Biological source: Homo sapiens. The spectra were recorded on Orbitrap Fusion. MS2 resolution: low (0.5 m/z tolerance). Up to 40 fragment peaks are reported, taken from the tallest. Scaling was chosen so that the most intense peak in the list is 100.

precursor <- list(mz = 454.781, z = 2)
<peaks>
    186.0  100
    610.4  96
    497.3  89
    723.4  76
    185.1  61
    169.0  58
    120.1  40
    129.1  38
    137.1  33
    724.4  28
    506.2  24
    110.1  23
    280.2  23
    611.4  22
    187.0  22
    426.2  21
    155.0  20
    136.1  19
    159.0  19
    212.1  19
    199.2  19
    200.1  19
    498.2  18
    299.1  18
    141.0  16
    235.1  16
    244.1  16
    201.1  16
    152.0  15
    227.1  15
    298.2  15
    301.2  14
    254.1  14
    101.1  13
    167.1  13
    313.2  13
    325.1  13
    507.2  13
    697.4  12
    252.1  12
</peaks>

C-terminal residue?
R, arginine.

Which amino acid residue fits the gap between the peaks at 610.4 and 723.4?
The gap comes to 113.0. The residue that fits is leucine or isoleucine (L/I), residue mass 113.1.

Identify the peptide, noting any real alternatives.
GQLLAQLR(+10.01) (prob. 0.99)

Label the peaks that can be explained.
185.1,y1
298.2,y2
426.2,y3
497.3,y4
610.4,y5
723.4,y6
186.0,b2
299.1,b3
167.1,y1-H2O
280.2,y2-H2O
169.0,b2-NH3
498.2,y4+i

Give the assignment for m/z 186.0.
The annotation at m/z 186.0 is b2, which stands for the first 2 residues (GQ), charge 1+.

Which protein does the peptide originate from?
ATP-dependent RNA helicase DHX33 (DHX33, Q9H6R0), residues 81 to 88.

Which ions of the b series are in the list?
b2 and b3.

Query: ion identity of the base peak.
You are looking at b2 at m/z 186.0, which corresponds to the first 2 residues (GQ), charge 1+.